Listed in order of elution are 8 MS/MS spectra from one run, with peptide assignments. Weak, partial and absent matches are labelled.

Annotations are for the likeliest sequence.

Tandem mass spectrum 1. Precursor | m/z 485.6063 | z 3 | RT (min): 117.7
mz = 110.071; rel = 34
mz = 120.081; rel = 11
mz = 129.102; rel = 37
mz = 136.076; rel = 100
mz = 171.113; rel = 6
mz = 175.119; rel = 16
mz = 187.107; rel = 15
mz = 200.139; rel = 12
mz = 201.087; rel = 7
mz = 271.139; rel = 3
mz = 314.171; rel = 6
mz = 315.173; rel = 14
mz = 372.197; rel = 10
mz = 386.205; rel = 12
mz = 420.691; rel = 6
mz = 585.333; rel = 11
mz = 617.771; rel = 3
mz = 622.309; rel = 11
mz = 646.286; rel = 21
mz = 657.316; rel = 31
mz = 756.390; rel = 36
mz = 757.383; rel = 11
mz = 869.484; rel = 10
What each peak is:
  756.390 b6
  657.316 b5
  187.107 y2
  585.333 y6
  869.484 b7
  271.139 internal AQA
Proposed peptide: ERLEEVIAQAKPA with an M+1 precursor (85%)
Elemental formula: C63H108N18O21 | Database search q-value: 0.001

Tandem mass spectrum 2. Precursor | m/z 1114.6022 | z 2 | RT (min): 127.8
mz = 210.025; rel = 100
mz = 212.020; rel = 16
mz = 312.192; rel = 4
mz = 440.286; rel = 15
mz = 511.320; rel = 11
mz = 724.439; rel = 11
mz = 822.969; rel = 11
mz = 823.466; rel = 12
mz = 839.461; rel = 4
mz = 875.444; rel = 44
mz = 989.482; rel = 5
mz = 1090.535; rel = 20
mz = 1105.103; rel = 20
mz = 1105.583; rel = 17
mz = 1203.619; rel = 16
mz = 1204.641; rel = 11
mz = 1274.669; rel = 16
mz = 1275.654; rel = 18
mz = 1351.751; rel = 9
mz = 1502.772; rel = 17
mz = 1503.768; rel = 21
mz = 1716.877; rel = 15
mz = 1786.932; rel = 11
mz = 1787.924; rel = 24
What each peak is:
  875.444 y8
  1787.924 y17 isotope
  1503.768 y14 isotope
  1090.535 y10
  1105.103 precursor-17(2+)
  1502.772 y14
  1274.669 y12
  1203.619 y11
  440.286 b4
  724.439 b7
  511.320 b5
  1786.932 y17
  1351.751 b13
  989.482 y9
  839.461 b8
  312.192 b3
Proposed peptide: TPLKANVDLALTNPETSSVQK with an M+2 precursor (99%)
Elemental formula: C96H164N26O34 | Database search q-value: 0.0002

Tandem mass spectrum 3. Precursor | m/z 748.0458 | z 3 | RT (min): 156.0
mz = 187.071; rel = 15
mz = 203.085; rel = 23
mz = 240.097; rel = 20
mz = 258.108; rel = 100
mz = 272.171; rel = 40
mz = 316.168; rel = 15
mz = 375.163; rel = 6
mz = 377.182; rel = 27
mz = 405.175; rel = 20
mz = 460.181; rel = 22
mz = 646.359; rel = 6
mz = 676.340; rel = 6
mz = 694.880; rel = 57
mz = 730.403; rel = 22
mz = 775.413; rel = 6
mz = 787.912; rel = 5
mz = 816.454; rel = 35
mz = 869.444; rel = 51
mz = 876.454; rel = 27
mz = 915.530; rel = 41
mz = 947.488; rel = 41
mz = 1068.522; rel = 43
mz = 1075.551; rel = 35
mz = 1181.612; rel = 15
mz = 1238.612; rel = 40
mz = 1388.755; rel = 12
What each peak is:
  258.108 b3
  694.880 y14(2+)
  869.444 y17(2+)
  915.530 y10
  816.454 y9
  377.182 a4
  730.403 y15(2+)
  405.175 b4
  240.097 b3-18
  187.071 b2
  1388.755 y14
  375.163 internal PYN
  787.912 y16(2+)
Proposed peptide: ADAFVYDAPYNVVAVDKAGAGK with an M+1 precursor (90%)
Elemental formula: C102H153N25O32 | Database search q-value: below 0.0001

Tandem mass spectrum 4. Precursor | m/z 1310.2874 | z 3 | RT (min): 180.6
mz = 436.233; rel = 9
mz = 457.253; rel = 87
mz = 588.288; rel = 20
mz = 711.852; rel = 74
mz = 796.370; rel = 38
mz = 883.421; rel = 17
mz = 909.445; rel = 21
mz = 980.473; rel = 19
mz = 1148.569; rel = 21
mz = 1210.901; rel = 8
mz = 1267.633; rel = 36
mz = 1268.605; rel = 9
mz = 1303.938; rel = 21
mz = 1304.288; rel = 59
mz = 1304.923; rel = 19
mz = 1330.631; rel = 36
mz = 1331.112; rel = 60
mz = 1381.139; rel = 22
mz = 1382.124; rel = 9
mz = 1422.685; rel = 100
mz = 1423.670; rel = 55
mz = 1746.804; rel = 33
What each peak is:
  1422.685 y13
  457.253 y4
  711.852 y13(2+)
  1331.112 y24(2+)
  1304.288 precursor-17(3+)
  796.370 b8
  1267.633 b13
  1746.804 y33(2+)
  1303.938 precursor-18(3+)
  909.445 b9
  1148.569 b12-18
  588.288 y5
  980.473 b10
  883.421 y8
  436.233 b4
Proposed peptide: NIAHSSADIASVTPFTNN[Deamidated]GELMSFPQSQVSHAMPNAR with an M+1 precursor (55%); else NIAHSSADIASVTPFTNNGELMSFPQSQVSHAMPNAR with an M+2 precursor (20%); else NIAHSSADIASVTPFTN[Deamidated]NGELMSFPQSQVSHAMPNAR with an M+1 precursor (10%)

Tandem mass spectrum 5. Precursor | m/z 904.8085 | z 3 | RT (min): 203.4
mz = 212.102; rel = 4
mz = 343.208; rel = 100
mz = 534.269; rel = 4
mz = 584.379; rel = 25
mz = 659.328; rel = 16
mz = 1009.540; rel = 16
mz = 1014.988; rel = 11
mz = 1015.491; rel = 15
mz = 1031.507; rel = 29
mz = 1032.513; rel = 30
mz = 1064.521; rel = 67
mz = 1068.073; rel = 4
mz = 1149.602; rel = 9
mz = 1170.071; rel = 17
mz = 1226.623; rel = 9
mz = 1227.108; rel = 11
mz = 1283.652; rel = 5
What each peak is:
  1064.521 b18(2+)
  584.379 y5
  1170.071 b20(2+)
  1015.491 b17(2+) isotope
  1014.988 b17(2+)
  1226.623 b21(2+)
  534.269 b4
Proposed peptide: YRVDGEYSGEVFREDLLVPNLLK with an M+1 precursor (60%)

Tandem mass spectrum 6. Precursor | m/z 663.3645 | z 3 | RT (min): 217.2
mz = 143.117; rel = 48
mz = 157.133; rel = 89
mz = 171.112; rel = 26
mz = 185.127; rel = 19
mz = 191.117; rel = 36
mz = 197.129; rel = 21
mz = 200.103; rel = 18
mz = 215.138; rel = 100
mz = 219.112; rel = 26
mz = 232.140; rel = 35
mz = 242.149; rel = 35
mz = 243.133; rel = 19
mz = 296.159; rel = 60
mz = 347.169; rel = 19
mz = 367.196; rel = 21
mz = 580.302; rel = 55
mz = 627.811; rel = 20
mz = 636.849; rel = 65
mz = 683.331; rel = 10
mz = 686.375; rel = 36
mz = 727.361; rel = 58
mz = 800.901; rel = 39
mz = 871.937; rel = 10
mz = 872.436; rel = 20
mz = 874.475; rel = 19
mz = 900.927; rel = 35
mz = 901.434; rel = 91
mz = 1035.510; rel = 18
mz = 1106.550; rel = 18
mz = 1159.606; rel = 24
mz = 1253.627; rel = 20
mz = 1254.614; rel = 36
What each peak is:
  636.849 y12(2+)
  580.302 y11(2+)
  143.117 a2
  686.375 y13(2+)
  242.149 b3
  232.140 y2
  171.112 b2
  1159.606 y11
  874.475 y8
  347.169 y3
Proposed peptide: GIAFEVVLN[Deamidated]GISQALKDGR (85%)
Elemental formula: C88H146N24O28 | Precursor error: -1.1 ppm | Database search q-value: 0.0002

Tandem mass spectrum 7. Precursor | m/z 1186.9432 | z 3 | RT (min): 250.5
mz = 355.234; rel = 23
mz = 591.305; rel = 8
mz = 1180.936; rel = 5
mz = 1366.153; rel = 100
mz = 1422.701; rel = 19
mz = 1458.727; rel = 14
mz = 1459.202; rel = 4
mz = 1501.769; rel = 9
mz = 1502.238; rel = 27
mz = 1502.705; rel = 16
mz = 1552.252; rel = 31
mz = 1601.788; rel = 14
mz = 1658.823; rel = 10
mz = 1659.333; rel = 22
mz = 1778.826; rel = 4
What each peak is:
  1366.153 y23(2+)
  1552.252 y27(2+)
  355.234 b3
  1422.701 y24(2+)
  1601.788 y28(2+)
  591.305 y4
  1778.826 y14
Proposed peptide: QILVTSALPYANGSIHLGHMLEYIQTDMWVR with an M+2 precursor (60%)

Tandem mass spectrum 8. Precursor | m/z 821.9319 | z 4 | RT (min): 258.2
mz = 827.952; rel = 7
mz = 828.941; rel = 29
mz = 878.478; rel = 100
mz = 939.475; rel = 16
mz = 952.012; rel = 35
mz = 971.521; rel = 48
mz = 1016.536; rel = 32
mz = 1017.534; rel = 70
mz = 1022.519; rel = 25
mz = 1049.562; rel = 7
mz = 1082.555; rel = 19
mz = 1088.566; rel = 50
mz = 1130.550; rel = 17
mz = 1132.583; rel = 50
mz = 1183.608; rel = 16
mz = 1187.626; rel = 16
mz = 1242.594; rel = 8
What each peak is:
  878.478 y17(2+)
  971.521 y19(2+)
  1022.519 b10
  1130.550 y11
  1242.594 b12
  1049.562 y21(2+)
  827.952 y16(2+)
Proposed peptide: KAETATLSYGYGVSVTALQLVHAYAALANDGK with an M+2 precursor (50%); else KAETATLSYGYGVSVTALQLVHAYAAIANDGK with an M+2 precursor (10%)

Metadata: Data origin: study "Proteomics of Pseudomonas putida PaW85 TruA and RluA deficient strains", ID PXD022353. In terms of species, the sample is from Pseudomonas putida KT2440. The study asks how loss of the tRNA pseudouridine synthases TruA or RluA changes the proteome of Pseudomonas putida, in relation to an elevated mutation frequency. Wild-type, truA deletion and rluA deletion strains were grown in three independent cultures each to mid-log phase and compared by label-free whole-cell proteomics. Sample details: strain: PaW85 (KT2440 isogenic); material: whole cells; genotype: truA deletion; medium: M9 glucose + casamino acids; time: mid-log phase. Cleaved with trypsin. The data come from LTQ Orbitrap XL.